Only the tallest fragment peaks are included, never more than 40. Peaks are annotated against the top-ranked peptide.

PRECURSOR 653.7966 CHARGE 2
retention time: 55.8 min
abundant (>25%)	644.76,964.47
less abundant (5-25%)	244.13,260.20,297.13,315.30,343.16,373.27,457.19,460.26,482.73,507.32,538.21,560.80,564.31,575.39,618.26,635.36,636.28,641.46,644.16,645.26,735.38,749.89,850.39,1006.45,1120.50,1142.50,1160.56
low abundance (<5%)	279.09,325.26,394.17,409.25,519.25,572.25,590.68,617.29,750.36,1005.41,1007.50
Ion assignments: y2 260.20, y3 373.27, y4 460.26, y5 575.39, y6 735.38, y7 850.39, y8 964.47, y8^2 482.73, y10 1120.50, y10^2 560.80, y11^2 618.26, b3 244.13, b4 343.16, b5 457.19, b6 572.25, b11 1160.56, b4-18 325.26, b11-18 1142.50, a4 315.30, parent-18^2 644.76
Match: ADGVNDC(cam)DSLLK
Confidence in the match: 99%
Formula: C52H87N15O22S
Monoisotopic mass: 1305.5871 Da
Precursor mass error: -6.4 ppm
Matched intensity: 63%
Bond coverage: 11 of 11
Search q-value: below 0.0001
Taxon: Prymnesium parvum
Neutral mass: 1305.579 Da

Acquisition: Derived from Prymnesium parvum. Proteins were proteolysed with trypsin. How were the spectra acquired? On Orbitrap Fusion, using CID. Fragments were measured at unit resolution, so match them within 0.5 m/z.